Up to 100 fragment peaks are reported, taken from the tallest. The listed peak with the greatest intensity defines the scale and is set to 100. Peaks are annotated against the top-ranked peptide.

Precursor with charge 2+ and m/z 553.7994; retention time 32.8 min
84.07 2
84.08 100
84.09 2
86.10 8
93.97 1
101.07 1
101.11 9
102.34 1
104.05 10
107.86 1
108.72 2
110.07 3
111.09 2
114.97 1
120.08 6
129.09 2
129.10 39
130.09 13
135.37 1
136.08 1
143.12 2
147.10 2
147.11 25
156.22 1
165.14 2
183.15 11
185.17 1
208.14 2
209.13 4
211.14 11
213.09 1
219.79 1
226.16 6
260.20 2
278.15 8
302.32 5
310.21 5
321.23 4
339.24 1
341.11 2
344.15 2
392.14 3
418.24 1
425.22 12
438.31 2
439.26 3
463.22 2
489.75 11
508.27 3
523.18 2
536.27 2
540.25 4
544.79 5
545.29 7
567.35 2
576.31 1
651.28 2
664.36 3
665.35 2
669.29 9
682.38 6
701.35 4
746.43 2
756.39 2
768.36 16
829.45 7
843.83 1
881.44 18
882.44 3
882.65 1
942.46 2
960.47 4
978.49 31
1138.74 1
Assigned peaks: 84.08 = K-NH3 immonium, 129.10 = y1-H2O, 978.49 = y8, 147.11 = y1, 881.44 = y7, 768.36 = y6, 130.09 = y1-NH3, 425.22 = y3, 489.75 = y8²⁺, 211.14 = b4-NH3²⁺, 104.05 = M immonium, 669.29 = y5, 101.11 = a1, 278.15 = y2, 86.10 = L/I immonium, 545.29 = parent-NH3²⁺, 829.45 = b7, 682.38 = b6, 226.16 = b2, 120.08 = F immonium, 544.79 = parent-H2O²⁺, 310.21 = int(PLV), 321.23 = b3-H2O, 540.25 = y4, 701.35 = int(PLVEDF), 209.13 = b2-NH3, 392.14 = int(EDF), 664.36 = b6-H2O, 439.26 = int(PLVE), 651.28 = y5-H2O, 438.31 = b4, 567.35 = b5, 665.35 = b6-NH3, 523.18 = int(EDFM), 208.14 = b2-H2O, 344.15 = int(VED), 339.24 = b3
Likeliest peptide: KPLVEDFMK (confidence 99%)
Formula: C51H83N11O14S; Calculated monoisotopic mass: 1105.5842 Da; Precursor error: +0.1 ppm; Matched intensity: 84%; Bonds covered: 8 of 8; Residues whose order the peaks leave open: none

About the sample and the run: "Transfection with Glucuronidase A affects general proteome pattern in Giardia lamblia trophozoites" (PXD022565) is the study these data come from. The sample is from Giardia duodenalis assemblage B. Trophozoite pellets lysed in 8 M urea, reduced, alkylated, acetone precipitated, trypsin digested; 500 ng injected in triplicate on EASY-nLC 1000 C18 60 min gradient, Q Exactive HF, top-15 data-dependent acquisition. Conditions of this sample: strain: WBC6; material: trophozoites; genotype: wild type (untransfected); medium: modified TYI-S-33. Protease used: trypsin. Instrument used: Q Exactive HF. Fragmentation used: HCD.